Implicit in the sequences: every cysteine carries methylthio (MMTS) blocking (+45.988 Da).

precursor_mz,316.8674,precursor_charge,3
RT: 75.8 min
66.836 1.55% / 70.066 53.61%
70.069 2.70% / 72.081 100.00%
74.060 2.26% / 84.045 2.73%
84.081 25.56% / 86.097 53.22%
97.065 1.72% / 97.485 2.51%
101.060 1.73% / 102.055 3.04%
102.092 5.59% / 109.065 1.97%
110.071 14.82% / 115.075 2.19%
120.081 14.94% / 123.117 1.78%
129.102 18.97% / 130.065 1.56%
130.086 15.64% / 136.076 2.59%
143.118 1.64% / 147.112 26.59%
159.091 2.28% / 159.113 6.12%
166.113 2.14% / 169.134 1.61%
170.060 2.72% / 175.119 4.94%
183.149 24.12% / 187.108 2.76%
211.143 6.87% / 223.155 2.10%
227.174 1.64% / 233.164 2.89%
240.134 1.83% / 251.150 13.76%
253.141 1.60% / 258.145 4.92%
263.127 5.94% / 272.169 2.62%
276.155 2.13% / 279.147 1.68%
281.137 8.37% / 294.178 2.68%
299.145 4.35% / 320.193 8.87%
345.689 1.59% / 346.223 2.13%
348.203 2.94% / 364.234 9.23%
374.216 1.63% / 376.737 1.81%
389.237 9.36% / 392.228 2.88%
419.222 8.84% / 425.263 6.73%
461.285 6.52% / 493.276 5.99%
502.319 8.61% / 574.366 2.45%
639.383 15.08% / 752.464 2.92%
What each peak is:
immonium V 72.081
immonium P 70.066
immonium L/I 86.097
y1 147.112
immonium K-NH3 84.081
int PL-CO 183.149
y1-H2O 129.102
y1-NH3 130.086
y5 639.383
immonium H 110.071
int LH 251.150
y3 389.237
int LHL 364.234
y5++ 320.193
y4 502.319
int PL 211.143
y7++ 425.263
int PLHL 461.285
int HLLE 493.276
y2-H2O 258.145
immonium E 102.055
int PLH 348.203
y6 752.464
immonium E-H2O 84.045
int PLHLL 574.366
y1++ 74.060
y2 276.155
int LH-CO 223.155
y6++ 376.737
int LL 227.174
a2 169.134
ID: VPLHLLEK (near certain, 99%)
Theoretical neutral mass: 947.5804 Da; Mass error: -0.0 ppm; Bonds covered: 7 of 7; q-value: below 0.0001; Protein: Actin-like protein ARP8 (ARP8, Q12386); Location: 151-158; Neutral mass: 947.580 Da; Residues the ladder does not order: none

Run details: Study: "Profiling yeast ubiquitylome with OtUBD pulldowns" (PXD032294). The biological source of the sample is Saccharomyces cerevisiae. Sample details: material: whole cell lysate, affinity pulldown eluate; medium: YPD; time: mid-exponential phase. Digested with trypsin. Mass spectrometer used: Q Exactive.